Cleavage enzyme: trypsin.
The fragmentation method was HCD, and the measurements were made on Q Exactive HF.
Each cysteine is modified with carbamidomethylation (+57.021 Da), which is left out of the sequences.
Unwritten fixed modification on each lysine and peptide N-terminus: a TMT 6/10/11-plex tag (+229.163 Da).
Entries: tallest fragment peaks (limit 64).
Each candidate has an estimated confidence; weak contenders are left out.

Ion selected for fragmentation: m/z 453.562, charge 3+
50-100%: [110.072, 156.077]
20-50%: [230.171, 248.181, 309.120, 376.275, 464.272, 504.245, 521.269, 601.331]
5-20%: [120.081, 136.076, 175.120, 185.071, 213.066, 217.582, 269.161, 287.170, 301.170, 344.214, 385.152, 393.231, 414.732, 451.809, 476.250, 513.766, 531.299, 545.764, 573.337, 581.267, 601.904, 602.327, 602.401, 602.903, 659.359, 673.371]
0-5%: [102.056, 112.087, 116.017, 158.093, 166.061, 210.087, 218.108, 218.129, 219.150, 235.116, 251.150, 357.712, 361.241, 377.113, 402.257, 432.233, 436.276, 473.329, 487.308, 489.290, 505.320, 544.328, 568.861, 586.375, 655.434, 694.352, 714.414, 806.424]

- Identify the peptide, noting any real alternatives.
  YAHLNM[+15.9949]DLH 0.99

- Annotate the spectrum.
  Imm-H = 110.07; Imm-Y = 136.08; y1 = 156.08; cleaved tag = 230.17; y2-H2O = 251.15; y2 = 269.16; b3++ = 301.17; b4++ = 357.71; NM[+15.9949]D internal = 377.11; b1 = 393.23; b5++ = 414.73; precursor-CH4SO+++ = 432.23; a2 = 436.28; b2 = 464.27; b7++ = 545.76; a3 = 573.34; y5-CH4SO = 581.27; b3 = 601.33; y6-CH4SO = 694.35; b4 = 714.41